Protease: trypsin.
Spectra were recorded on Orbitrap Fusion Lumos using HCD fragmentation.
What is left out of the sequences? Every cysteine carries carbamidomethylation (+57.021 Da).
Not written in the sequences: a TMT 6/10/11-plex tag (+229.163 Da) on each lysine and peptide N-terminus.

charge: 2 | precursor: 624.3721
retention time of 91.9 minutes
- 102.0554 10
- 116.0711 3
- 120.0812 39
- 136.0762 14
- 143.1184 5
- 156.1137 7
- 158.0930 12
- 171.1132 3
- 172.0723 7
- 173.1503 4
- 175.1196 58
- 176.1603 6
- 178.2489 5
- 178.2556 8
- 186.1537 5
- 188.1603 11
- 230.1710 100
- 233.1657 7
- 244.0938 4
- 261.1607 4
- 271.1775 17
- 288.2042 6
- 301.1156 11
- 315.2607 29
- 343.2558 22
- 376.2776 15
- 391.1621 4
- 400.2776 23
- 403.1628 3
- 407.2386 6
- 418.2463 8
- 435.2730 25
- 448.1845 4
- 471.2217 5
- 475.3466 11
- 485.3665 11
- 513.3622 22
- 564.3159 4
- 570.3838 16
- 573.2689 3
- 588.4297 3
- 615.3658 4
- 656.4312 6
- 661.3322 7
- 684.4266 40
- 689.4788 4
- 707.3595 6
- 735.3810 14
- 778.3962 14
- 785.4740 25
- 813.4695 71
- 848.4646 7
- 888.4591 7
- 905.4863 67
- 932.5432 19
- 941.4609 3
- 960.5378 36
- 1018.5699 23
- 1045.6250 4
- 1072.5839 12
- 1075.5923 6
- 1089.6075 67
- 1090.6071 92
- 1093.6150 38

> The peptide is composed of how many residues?
Length: 9 residues.

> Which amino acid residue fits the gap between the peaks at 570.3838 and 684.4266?
Observed 114.0428, residue mass 114.0429, matched to asparagine (N).

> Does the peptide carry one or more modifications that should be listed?
The answer is no.

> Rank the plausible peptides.
1. IGIGNEFIR - very strong

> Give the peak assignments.
102.0554 (Imm-E) | 120.0812 (Imm-F) | 143.1184 (internal-GI-CO) | 158.0930 (y1-NH3) | 171.1132 (internal-GI) | 172.0723 (internal-GN) | 175.1196 (y1) | 230.1710 (cleaved tag) | 233.1657 (internal-FI-CO) | 244.0938 (internal-NE) | 261.1607 (internal-FI) | 271.1775 (y2-NH3) | 288.2042 (y2) | 301.1156 (internal-GNE) | 315.2607 (a1) | 343.2558 (b1) | 391.1621 (internal-NEF) | 400.2776 (b2) | 418.2463 (y3-NH3) | 435.2730 (y3) | 448.1845 (internal-GNEF) | 485.3665 (a3) | 513.3622 (b3) | 564.3159 (y4) | 570.3838 (b4) | 615.3658 (parent-H2O^2+) | 656.4312 (a5) | 661.3322 (y5-NH3) | 684.4266 (b5) | 735.3810 (y6) | 785.4740 (a6) | 813.4695 (b6) | 848.4646 (y7) | 888.4591 (y8-NH3) | 905.4863 (y8) | 932.5432 (a7) | 960.5378 (b7)